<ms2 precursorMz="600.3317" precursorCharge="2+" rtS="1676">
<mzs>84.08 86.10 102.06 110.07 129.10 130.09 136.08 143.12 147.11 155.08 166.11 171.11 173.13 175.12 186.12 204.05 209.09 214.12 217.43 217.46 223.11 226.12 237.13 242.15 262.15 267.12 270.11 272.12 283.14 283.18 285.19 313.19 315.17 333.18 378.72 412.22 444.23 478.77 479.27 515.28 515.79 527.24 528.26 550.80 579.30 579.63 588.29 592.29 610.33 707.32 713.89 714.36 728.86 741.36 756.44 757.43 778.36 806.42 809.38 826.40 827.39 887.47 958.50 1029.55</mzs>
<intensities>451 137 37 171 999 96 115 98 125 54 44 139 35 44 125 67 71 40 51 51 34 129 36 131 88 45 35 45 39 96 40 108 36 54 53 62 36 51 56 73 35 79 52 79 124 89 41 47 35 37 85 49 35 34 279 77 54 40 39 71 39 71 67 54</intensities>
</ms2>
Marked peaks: immonium K-NH3 = 84.08, y1-H2O = 129.10, y1-NH3 = 130.09, a2 = 143.12, y1 = 147.11, b2 = 171.11, AAA internal = 214.12, b3 = 242.15, a4 = 285.19, b4 = 313.19, y3-H2O = 315.17, y3 = 333.18, y7++ = 378.72, b5 = 444.23, y10++ = 515.28, y11++ = 550.80, y7 = 756.44, y8 = 887.47, y9 = 958.50, y10 = 1029.55
Call: VAAAMPVRAADK
Est. probability: 99%
Elemental formula: C51H90N16O15S; Calculated mass: 1198.6492 Da; Intensity explained: 52%; Bonds covered: 7 of 11; Source protein: SNW domain-containing protein 1 (Snw1, Q9CSN1); Organism: Mus musculus; Residues whose order the peaks leave open: P6-A9, A10-D11

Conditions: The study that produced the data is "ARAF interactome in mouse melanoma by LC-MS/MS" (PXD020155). The sample under study is from Mus musculus. NP40 lysis; anti-ARAF immunoprecipitation with protein-A magnetic beads; on-bead trypsin/LysC digestion; C18 StageTip desalting; nanoLC on a 50 cm C18 column; Q Exactive HF-X, data-dependent top-20 HCD, label-free. Sample conditions: strain: NRAS-mutated mouse melanoma cells; material: cultured melanoma cells; medium: HAM F-12 with 10% fetal bovine serum; extract: anti-ARAF immunoprecipitation, on-bead tryptic digest. Cleavage enzyme: trypsin. Spectra from Q Exactive HF-X, fragmentation method HCD.